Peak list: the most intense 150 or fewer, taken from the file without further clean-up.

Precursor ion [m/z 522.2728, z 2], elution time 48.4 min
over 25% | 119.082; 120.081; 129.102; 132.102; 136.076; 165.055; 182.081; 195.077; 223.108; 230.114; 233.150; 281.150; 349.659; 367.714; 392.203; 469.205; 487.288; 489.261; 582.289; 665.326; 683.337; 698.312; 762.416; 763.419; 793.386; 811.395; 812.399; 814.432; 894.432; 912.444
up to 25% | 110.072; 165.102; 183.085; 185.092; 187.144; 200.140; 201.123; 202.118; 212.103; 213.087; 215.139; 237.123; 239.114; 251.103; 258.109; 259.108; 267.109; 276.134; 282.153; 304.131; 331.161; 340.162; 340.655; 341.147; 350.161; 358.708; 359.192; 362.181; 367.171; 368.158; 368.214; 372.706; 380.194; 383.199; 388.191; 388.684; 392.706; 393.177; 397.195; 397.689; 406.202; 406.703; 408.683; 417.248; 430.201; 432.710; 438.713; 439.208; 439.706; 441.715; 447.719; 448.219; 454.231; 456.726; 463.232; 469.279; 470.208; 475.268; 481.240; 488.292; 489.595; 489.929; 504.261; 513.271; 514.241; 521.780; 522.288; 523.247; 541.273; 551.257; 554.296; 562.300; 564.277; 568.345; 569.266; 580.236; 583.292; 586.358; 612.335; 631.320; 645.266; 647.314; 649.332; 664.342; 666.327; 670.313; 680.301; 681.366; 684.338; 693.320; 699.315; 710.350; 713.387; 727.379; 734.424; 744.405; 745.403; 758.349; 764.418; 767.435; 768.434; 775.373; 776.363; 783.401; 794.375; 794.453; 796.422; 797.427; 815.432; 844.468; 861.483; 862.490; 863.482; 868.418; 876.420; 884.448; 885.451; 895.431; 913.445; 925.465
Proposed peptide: TQTTHELTI
Confidence: almost certain
Precursor error: +1.5 ppm; Bonds covered: 7 of 8; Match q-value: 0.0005; From protein: Poly(rC)-binding protein 1 (PCBP1, Q15365); Measured neutral mass: 1042.531 Da; Order not fixed by the main ion series: T1-Q2
Ions assigned:
110.072  immonium H
132.102  y1
202.118  a2
212.103  b2-H2O
213.087  b2-NH3
215.139  y2-H2O
230.114  b2
233.150  y2
239.114  TH internal
267.109  HE internal
276.134  b5-H2O++
331.161  b3
340.162  TTH internal
340.655  b6-H2O++
341.147  b6-NH3++
349.659  b6++
350.161  b6++ M+1
362.181  HEL-H2O internal
368.158  THE internal
380.194  HEL internal
397.195  b7-H2O++
397.689  b7-NH3++
406.202  b7++
406.703  b7++ M+1
447.719  b8-H2O++
448.219  b8-H2O++ M+1
456.726  b8++
463.232  y8-NH3++
469.205  TTHE internal
470.208  TTHE internal M+1
481.240  THEL internal
513.271  p-H2O++
541.273  a5
551.257  b5-H2O
569.266  b5
612.335  y5
670.313  a6
680.301  b6-H2O
698.312  b6
699.315  b6 M+1
713.387  y6
783.401  a7
793.386  b7-H2O
794.375  b7-NH3
796.422  y7-H2O
797.427  y7-H2O M+1
811.395  b7
812.399  b7 M+1
814.432  y7
815.432  y7 M+1
884.448  a8
885.451  a8 M+1
894.432  b8-H2O
895.431  b8-H2O M+1
912.444  b8
913.445  b8 M+1
925.465  y8-NH3

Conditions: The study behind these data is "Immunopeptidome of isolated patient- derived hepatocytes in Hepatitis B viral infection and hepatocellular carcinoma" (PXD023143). Organism(s): Homo sapiens. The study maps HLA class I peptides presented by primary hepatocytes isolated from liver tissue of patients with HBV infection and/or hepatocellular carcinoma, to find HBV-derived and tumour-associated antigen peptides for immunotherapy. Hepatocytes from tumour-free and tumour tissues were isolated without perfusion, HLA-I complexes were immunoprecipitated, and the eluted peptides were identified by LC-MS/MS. Sample details: extract: HLA-I bound peptides (immunoprecipitation). Enzyme field: none; sample not digested. Data were collected with HCD fragmentation on Orbitrap Fusion Lumos.